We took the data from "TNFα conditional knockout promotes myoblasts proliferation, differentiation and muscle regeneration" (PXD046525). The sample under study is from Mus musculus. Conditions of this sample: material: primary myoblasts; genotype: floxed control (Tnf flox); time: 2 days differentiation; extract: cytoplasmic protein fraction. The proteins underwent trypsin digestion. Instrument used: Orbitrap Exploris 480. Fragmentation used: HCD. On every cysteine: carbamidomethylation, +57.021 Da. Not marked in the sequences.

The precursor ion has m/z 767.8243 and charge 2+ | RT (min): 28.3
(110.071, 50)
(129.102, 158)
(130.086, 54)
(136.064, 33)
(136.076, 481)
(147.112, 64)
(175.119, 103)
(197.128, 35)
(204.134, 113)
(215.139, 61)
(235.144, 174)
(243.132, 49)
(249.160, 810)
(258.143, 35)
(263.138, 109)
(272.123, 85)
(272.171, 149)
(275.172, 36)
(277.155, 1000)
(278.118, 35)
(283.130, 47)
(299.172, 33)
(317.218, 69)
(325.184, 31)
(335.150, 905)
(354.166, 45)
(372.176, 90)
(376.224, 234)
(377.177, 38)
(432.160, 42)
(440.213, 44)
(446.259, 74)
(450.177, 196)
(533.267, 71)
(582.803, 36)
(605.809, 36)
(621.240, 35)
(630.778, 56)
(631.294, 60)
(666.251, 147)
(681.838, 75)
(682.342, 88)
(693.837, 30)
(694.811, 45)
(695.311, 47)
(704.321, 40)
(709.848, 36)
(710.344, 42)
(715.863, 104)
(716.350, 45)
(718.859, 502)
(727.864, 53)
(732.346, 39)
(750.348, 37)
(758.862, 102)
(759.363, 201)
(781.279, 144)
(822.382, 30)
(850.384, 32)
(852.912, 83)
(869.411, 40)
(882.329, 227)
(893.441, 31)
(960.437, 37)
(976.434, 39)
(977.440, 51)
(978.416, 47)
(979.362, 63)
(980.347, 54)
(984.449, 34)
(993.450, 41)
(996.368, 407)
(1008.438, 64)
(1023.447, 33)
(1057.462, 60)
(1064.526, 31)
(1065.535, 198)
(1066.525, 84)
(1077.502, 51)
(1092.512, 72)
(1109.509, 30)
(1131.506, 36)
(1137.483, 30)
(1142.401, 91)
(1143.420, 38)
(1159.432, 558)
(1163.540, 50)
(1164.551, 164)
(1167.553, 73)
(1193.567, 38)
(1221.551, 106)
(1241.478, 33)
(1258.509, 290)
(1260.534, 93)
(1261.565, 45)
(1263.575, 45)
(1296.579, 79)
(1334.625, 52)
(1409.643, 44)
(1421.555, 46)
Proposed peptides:
#1 LYVYNTDTDN[Deamidated]CR, 0.90
Elemental formula: C64H95N17O25S
Mass error: -4.2 ppm
Backbone bonds with an ion: 10 of 11
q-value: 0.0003
Protein match: Golgi reassembly-stacking protein 2 (Gorasp2, Q99JX3)
Taxon: Mus musculus
Order not fixed by the main ion series: T8-D9
Fragment assignments:
277.155	b2
335.150	y2
249.160	a2
1159.432	y9
136.076	imm. Y
996.368	y8
1258.509	y10
376.224	b3
882.329	y7
450.177	y3
235.144	YV-CO internal
666.251	y5
781.279	y6
263.138	YV internal
175.119	y1
1142.401	y9-NH3
1421.555	y11
869.411	b7
621.240	y10-NH3^2
1241.478	y10-NH3